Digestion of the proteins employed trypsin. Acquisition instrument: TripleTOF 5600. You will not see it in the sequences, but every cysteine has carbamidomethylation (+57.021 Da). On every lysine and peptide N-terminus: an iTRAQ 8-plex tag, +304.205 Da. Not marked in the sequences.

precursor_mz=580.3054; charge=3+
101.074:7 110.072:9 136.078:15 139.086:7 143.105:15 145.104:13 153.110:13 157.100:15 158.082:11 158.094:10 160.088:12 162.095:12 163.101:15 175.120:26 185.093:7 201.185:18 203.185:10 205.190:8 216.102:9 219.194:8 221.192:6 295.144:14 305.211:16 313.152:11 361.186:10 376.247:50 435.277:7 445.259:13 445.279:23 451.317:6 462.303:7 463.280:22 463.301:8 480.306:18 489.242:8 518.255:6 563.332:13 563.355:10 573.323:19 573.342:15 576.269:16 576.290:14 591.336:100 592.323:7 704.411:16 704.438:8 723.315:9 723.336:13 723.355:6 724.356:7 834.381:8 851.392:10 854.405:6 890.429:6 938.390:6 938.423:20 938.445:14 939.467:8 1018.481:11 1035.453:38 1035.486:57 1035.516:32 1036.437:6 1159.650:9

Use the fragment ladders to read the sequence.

The neutral mass of the precursor (m/z 580.3054, 3+) is 1737.894 Da.

y series, C-terminal residue first, counted from water plus a proton (19.018):
y1 175.120: +156.102 = R
y(n) 361.186: +186.066 = a mass that would fit W, or A + D, or E + G
y(n) 489.242: +128.056 = Q
y(n) 576.269: +87.027 = S
y(n) 723.336: +147.067 = F
y(n) 851.392: +128.056 = Q
y(n) 938.423: +87.031 = S
y(n) 1035.486: +97.063 = P
From: last y ion; to: whole peptide (MH+); difference: 703.42 = a gap (residues unknown)

b ladder (N-terminus first), start = proton (1.007):
b1 376.247: +375.240 = A with the terminal +304.21
b2 463.280: +87.033 = S
b3 591.336: +128.056 = Q
b4 704.411: +113.075 = L/I

These steps get as far as ASQLPSQFSQ<gap 186.066>R, leaving the gaps open. L = Leu or Ile.

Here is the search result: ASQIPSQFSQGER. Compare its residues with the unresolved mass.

Gap 186.066 -> GE (186.064)
Its calculated mass is 1737.895 Da, and the precursor gives 1737.894.

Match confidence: firm, 99%
Ions assigned:
y1	175.120
y3	361.186
y4	489.242
y5	576.269
y6	723.336
y7	851.392
y8	938.423
y9	1035.486
y9^2	518.255
b1	376.247
b2	463.280
b3	591.336
b4	704.411
y1-17	158.094
y7-17	834.381
b2-18	445.279
b3-18	573.323
a2	435.277
a3	563.355
PS internal	185.093
cleaved tag	305.211